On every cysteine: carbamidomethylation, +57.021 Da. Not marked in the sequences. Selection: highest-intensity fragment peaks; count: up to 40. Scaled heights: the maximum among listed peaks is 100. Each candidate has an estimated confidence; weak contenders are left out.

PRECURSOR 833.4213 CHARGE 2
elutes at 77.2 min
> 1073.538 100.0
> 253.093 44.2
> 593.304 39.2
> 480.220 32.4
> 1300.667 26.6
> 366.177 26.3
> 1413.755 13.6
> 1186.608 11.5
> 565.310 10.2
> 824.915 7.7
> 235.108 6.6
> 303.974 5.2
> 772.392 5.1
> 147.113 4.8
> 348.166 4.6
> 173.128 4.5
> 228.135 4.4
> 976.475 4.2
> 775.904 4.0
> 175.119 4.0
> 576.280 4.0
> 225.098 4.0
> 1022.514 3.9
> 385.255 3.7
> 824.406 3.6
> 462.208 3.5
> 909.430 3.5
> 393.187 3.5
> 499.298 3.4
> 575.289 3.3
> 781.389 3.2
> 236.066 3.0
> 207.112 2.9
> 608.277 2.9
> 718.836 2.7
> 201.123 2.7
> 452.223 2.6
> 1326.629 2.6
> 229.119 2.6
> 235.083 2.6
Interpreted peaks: y1 175.119; y3 385.255; y4 499.298; y7 772.392; y9 976.475; y10 1073.538; y12 1300.667; y13 1413.755; y14²⁺ 775.904; b2 253.093; b3 366.177; b4 480.220; b5 593.304; b2-H2O 235.083; b3-H2O 348.166; b4-H2O 462.208; b5-H2O 575.289; b5-NH3 576.280; a2 225.098; a4 452.223; a5 565.310; parent-NH3²⁺ 824.915; int. FS-CO 207.112; int. IN 228.135; int. FS 235.108
Ranked matches:
#1 DHINLPGFSGENPLR (almost certain, 99%)
Chemical formula: C73H112N22O23
Error: +0.6 ppm
Share of listed intensity explained: 86%
Cleavages seen: 10 of 14
Measured neutral mass: 1664.828 Da
Order not shown by the fragments: G7-F8, S9-E11, P13-L14

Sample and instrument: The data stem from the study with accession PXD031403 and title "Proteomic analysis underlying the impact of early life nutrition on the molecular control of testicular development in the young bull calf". Taxon: Bos taurus. Conditions of this sample: material: testes parenchyma. Digestion protease: trypsin. Acquired on Q Exactive with HCD.